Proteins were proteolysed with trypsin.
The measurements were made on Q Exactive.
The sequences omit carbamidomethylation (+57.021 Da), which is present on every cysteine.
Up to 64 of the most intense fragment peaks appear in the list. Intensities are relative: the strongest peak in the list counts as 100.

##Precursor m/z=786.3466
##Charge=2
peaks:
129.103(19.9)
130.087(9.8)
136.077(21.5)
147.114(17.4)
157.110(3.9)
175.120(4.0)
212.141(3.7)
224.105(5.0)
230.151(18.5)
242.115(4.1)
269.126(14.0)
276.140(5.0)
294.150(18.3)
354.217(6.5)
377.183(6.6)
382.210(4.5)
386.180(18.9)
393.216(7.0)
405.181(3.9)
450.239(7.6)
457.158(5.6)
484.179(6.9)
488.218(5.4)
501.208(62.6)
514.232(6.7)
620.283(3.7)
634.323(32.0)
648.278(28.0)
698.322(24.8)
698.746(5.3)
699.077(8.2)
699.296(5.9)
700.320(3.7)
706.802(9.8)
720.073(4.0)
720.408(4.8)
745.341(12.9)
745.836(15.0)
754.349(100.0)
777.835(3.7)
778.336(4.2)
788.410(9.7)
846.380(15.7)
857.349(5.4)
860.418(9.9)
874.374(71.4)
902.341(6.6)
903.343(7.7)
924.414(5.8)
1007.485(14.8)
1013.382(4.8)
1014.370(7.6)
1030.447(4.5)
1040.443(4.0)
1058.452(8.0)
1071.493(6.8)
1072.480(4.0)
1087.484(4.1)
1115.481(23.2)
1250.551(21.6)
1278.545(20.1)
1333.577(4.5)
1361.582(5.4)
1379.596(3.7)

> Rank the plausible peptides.
#1 RNDDFPEPSGYM[+15.9949]K, probability 99%

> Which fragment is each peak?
[(754.35, "precursor-CH4SO(2+)"), (874.37, "b7"), (501.21, "b4"), (634.32, "y6-CH4SO"), (648.28, "b5"), (698.32, "y6"), (1115.48, "b10"), (1250.55, "a11"), (136.08, "immonium Y"), (1278.55, "b11"), (129.10, "y1-H2O"), (386.18, "b3"), (230.15, "y2-CH4SO"), (294.15, "y2"), (147.11, "y1"), (846.38, "a7"), (1007.49, "y9-CH4SO"), (860.42, "y8-CH4SO"), (130.09, "y1-NH3"), (1058.45, "b9"), (450.24, "y4-CH4SO"), (393.22, "y3-CH4SO"), (484.18, "b4-NH3"), (1071.49, "y9"), (514.23, "y4"), (699.30, "y12-H2O(2+)"), (924.41, "y8"), (857.35, "b7-NH3"), (1361.58, "b12-CH4SO"), (224.11, "internal PSG-H2O"), (276.14, "y2-H2O"), (778.34, "precursor-NH3(2+) M+1"), (242.12, "internal PSG"), (1087.48, "a10"), (1040.44, "b9-H2O"), (405.18, "y7-H2O(2+)"), (777.84, "precursor-NH3(2+)"), (620.28, "a5")]